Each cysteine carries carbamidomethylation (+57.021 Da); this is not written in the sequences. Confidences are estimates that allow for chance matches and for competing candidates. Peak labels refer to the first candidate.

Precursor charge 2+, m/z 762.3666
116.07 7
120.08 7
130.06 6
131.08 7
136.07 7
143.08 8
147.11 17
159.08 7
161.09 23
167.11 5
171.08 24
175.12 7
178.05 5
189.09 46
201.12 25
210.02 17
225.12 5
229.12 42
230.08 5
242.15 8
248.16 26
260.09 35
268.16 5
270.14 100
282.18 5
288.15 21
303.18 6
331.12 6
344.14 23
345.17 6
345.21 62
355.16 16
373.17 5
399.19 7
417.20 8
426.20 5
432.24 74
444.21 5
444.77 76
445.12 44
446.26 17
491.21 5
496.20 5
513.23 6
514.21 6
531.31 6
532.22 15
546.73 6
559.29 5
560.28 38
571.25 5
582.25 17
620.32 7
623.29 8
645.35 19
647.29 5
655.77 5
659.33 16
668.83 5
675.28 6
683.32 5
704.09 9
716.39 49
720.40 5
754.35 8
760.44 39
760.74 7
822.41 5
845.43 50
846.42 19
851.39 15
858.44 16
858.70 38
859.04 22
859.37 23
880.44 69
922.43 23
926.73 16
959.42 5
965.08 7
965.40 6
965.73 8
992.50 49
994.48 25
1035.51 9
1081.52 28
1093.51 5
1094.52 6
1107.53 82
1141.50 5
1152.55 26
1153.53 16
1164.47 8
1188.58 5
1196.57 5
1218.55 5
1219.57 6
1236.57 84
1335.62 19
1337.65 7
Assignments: imm. F (120.08); y1 (147.11); a2 (161.09); b2-H2O (171.08); b2 (189.09); int TV (201.12); int VE (229.12); y2 (248.16); b3-H2O (270.14); b3 (288.15); int VED (344.14); y3 (345.21); b4-H2O (399.19); b4 (417.20); y4 (432.24); int VEDF (491.21); b5-H2O (514.21); y5 (531.31); b5 (532.22); y6 (645.35); y7 (716.39); y8 (845.43); y9 (992.50); y10 (1107.53); y11-H2O (1218.55); y11 (1236.57)
Potential peptides:
1) STVEDFEANVSPTK (secure)
Formula: C65H102N16O26; Error: +2.3 ppm; Share of listed intensity explained: 47%; Bonds covered: 12 of 13; Stretches of unproven order: S1-T2

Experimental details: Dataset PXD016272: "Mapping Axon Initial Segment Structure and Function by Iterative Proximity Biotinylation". The sample comes from Rattus norvegicus. Experimental condition: strain: Sprague-Dawley; material: primary hippocampal neurons; extract: streptavidin pull-down of biotinylated proteins. The sample was digested using trypsin. Ions fragmented via HCD.